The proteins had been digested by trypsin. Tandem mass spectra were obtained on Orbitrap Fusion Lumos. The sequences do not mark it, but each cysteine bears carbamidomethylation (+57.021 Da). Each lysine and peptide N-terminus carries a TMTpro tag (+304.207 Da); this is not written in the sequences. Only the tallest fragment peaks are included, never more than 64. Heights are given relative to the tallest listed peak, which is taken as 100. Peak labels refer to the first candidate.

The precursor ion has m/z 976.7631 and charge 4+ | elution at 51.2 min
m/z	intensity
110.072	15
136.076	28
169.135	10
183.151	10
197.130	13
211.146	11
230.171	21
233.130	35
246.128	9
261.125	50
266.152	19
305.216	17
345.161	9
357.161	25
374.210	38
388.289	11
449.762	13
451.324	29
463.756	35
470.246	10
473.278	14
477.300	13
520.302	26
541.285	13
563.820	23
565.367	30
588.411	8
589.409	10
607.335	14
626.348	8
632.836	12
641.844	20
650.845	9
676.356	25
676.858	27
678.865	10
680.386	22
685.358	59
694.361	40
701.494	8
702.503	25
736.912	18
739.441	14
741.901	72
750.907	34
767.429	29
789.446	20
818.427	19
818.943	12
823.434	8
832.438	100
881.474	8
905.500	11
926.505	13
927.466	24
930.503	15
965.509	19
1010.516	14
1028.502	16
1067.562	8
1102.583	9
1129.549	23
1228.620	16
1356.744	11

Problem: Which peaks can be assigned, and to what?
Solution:
y1	451.324
y2	565.367
y3	680.386
y4	767.429
y5	927.466
y6	1028.502
y7	1129.549
y8	1228.620
b2	477.300
b6	789.446
b7	926.505
b7 2+	463.756
b8 2+	520.302
b9 2+	563.820
b10 2+	607.335
b11 2+	650.845
b12 2+	694.361
b13 2+	750.907
b14 2+	832.438
b16 2+	930.503
b17 2+	1010.516
b19 2+	1102.583
b11-H2O 2+	641.844
b12-H2O 2+	685.358
b13-H2O 2+	741.901
b14-H2O 2+	823.434
internal-PV-CO	169.135
internal-PV	197.130
internal-YP-CO	233.130
internal-YP	261.125
internal-CLA	345.161
internal-PVC	357.161
internal-IYP	374.210
internal-PVCL	470.246
internal-IYPV	473.278
internal-PVCLA	541.285
immonium H	110.072
immonium Y	136.076
tag ion	305.216

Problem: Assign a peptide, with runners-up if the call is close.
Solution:
  ATPSAGHLSSSSIYPVCLAPYLVVTTCSDNK (0.99)

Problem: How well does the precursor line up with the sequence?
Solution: We calculate m/z 976.7584, so the error is +4.8 ppm.